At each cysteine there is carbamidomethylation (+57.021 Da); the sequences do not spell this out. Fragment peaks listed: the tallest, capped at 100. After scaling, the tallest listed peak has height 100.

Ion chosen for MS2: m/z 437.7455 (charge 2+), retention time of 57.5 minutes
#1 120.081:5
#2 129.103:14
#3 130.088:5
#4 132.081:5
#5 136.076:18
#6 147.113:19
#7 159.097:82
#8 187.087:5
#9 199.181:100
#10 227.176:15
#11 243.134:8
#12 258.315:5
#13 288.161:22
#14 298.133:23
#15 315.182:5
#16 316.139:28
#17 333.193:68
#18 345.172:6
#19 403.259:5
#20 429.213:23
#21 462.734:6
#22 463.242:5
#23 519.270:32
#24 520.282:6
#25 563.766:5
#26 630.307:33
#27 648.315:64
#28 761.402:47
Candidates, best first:
1. IIEDGTVK, probability 65%
2. something unlisted, probability 35%
Measured neutral mass: 873.476 Da
Peak assignments: 129.103 y1-H2O+ | 130.088 y1-NH3+ | 147.113 y1+ | 199.181 a2+ | 227.176 b2+ | 243.134 int IE | 519.270 y5+ | 630.307 y6-H2O+ | 648.315 y6+ | 761.402 y7+

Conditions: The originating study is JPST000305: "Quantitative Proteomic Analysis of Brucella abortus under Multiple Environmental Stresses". The sample derives from Brucella abortus. Recorded for this sample: strain: 104-M; material: cells. Protease for the digest: trypsin. Tandem mass spectra were obtained on Q Exactive.